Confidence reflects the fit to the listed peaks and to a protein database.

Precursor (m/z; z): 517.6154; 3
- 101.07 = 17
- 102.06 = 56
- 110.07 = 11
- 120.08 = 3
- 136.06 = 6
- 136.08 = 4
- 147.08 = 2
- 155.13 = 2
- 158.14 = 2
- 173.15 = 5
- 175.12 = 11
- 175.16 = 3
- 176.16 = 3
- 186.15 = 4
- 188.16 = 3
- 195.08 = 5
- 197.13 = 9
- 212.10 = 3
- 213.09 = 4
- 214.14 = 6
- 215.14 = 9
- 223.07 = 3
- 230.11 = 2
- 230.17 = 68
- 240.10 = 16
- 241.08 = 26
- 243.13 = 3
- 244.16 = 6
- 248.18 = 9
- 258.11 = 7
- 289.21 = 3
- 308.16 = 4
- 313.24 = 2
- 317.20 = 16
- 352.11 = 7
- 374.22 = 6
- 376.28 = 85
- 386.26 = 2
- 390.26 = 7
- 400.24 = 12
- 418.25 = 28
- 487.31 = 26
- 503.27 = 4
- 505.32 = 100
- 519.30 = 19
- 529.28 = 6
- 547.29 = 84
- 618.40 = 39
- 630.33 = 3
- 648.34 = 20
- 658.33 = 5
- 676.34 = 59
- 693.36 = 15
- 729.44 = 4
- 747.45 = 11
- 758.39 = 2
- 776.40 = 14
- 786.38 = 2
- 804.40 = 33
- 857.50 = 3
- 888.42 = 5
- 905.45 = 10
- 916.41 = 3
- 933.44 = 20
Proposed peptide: (tmt)-STEEQELEK(tmt)
Conf.: firm
Not ruled out: none found
Modified residues: a TMT 6/10/11-plex tag on the N-terminus and a TMT 6/10/11-plex tag on K9 | Elemental formula: C60[13C]8H113N13[15N]2O25 | Cleavages seen: 8 of 8 | Protein: Targeting protein for Xklp2 (TPX2, Q9ULW0) | Neutral mass: 1549.824 Da | Residues whose order the peaks leave open: none
Matched peaks:
  101.07 imm Q
  102.06 imm E
  215.14 internal-EL-CO
  230.11 internal-EQ-CO
  230.17 intact tag
  240.10 internal-EQ-H2O
  243.13 internal-EL
  244.16 y2-H2O 2+
  258.11 internal-EQ
  289.21 a1
  317.20 b1
  374.22 y4 2+
  376.28 y1
  390.26 a2
  400.24 b2-H2O
  418.25 b2
  487.31 y2-H2O
  505.32 y2
  519.30 a3
  529.28 b3-H2O
  547.29 b3
  618.40 y3
  648.34 a4
  658.33 b4-H2O
  676.34 b4
  729.44 y4-H2O
  747.45 y4
  776.40 a5
  786.38 b5-H2O
  804.40 b5
  857.50 y5-H2O
  905.45 a6
  916.41 b6-NH3
  933.44 b6

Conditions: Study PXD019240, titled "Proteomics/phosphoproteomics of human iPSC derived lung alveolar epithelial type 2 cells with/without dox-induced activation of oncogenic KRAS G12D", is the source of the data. Biological source: Homo sapiens. Proteolysis was carried out with trypsin. Acquisition was done on Q Exactive HF-X. Fragment peaks have been charge-reduced to 1+ wherever their charge could be determined.